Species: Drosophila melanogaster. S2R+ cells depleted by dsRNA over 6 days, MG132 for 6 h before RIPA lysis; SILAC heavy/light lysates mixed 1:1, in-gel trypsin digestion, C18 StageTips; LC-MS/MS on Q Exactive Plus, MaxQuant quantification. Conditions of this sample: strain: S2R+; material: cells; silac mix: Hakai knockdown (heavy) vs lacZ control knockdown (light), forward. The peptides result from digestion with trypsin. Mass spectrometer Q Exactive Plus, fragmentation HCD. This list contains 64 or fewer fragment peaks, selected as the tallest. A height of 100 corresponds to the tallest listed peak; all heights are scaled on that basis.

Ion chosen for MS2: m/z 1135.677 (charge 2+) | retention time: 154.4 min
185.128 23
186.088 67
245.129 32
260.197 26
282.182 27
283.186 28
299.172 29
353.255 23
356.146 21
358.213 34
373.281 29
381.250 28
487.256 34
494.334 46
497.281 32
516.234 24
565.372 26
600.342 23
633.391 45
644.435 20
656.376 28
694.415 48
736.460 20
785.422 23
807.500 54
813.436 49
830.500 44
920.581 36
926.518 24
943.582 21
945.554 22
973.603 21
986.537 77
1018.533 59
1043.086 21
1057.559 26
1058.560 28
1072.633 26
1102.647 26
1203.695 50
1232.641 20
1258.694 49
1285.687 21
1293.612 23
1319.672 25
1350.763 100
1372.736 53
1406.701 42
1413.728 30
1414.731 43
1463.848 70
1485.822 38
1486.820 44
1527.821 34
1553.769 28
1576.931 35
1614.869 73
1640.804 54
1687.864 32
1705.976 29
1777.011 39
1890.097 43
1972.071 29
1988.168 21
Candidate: APLVLAELLFTENIIK(+8)DVQK(+8)
Match confidence: secure, 99%
Chemical formula: C93[13C]12H176N20[15N]4O30 | Matched intensity: 37% | Bond coverage: 13 of 19 | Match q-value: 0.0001 | Protein: Eukaryotic translation initiation factor 5 (eIF5, Q9VXK6) | Protein positions: 299-318 | Organism: Drosophila melanogaster | Neutral mass: 2269.339 Da | Stretches of unproven order: A1-L3, N13-I15, D17-V18, Q19-K20
Matched peaks:
282.18 → b3
283.19 → y2
353.26 → a4
381.25 → b4
494.33 → b5
497.28 → y4
565.37 → b6
633.39 → y5
694.42 → b7
807.50 → b8
920.58 → b9
945.55 → y16(2+)
973.60 → y8
1102.65 → y9
1203.70 → y10
1350.76 → y11
1463.85 → y12
1576.93 → y13
1705.98 → y14
1777.01 → y15
1890.10 → y16
1988.17 → b18